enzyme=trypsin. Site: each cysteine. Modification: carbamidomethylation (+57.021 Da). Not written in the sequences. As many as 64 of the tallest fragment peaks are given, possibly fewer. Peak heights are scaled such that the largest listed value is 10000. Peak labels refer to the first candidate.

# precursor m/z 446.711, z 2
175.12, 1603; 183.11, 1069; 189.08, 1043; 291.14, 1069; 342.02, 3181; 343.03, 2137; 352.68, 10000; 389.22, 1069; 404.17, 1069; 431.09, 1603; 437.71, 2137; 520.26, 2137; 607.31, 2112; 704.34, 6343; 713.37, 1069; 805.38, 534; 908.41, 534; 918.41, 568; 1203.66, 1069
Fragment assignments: 175.12 (y1); 389.22 (y3); 520.26 (y4); 704.34 (y6); 352.68 (y6^2); 805.38 (y7); 437.71 (precursor-18^2)
Peptide matches:
1. STPSMVDR	confident
PTMs: none | Molecular formula: C35H61N11O14S | Share of listed intensity explained: 59% | Bonds covered: 5 of 7 | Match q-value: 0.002 | Precursor neutral mass: 891.407 Da | Order not fixed by the main ion series: P3-S4, V6-D7